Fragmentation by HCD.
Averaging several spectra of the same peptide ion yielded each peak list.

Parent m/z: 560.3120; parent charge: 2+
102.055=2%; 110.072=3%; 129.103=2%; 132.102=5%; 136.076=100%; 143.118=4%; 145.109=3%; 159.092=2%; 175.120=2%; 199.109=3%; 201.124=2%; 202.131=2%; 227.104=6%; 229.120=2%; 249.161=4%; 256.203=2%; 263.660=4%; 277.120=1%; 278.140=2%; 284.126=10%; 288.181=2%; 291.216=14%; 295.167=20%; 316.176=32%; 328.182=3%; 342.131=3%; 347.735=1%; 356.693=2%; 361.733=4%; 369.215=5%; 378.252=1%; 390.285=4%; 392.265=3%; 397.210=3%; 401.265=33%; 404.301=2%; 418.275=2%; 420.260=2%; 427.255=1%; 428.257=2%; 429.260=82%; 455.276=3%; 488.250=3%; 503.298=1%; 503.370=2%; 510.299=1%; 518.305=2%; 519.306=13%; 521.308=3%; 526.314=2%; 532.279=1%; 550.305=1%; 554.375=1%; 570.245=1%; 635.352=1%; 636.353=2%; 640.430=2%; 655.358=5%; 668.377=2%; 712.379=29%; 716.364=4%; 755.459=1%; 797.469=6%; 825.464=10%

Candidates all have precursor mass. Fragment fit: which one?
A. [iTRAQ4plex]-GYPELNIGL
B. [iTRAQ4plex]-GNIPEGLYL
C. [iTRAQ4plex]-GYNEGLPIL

Option B.

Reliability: almost certain
What each peak is: imm E = 102.055 | y1+ = 132.102 | imm Y = 136.076 | tag ion = 145.109 | PE-CO internal = 199.109 | b1+ = 202.131 | PE internal = 227.104 | PEG internal = 284.126 | a2+ = 288.181 | y2+ = 295.167 | b2+ = 316.176 | IPEG internal = 397.210 | a3+ = 401.265 | b3+ = 429.260 | b4+ = 526.314 | b5+ = 655.358 | b6+ = 712.379 | a7+ = 797.469 | b7+ = 825.464